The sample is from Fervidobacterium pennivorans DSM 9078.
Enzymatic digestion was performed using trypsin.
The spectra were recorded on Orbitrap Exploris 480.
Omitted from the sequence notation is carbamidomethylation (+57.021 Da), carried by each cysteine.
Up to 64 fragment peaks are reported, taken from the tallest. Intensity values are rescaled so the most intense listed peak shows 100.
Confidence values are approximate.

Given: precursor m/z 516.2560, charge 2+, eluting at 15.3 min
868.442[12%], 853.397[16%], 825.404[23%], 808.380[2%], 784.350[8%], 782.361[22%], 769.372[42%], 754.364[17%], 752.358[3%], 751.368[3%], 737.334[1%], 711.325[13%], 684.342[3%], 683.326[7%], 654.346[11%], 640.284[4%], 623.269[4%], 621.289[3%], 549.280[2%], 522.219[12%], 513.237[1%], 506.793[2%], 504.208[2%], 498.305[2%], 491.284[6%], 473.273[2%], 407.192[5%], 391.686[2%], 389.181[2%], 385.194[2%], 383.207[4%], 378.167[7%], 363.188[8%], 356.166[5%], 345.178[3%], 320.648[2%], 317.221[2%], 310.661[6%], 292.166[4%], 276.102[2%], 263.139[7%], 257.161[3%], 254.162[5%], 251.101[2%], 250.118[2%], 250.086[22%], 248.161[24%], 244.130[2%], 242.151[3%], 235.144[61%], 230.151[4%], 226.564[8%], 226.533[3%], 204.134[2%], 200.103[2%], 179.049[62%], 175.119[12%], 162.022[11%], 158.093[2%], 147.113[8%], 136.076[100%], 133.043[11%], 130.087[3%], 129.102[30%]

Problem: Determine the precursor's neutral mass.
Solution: In daltons, 1030.497, from (m/z − 1.00728) × 2.

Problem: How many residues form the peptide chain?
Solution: Residues: 8.

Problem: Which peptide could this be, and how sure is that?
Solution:
  YVDYKDTK [firm]

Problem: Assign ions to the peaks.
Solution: y1 at 147.113; y2 at 248.161; y3 at 363.188; y4 at 491.284; y5 at 654.346; y6 at 769.372; y6^2 at 385.194; y7 at 868.442; b2 at 263.139; b3 at 378.167; b6 at 784.350; y1-H2O at 129.102; y1-NH3 at 130.087; y2-H2O at 230.151; y3-H2O at 345.178; y4-H2O at 473.273; y6-H2O at 751.368; a2 at 235.144; int KD at 244.130; int YK at 292.166; int DYK at 407.192; int DYKD at 522.219; imm Y at 136.076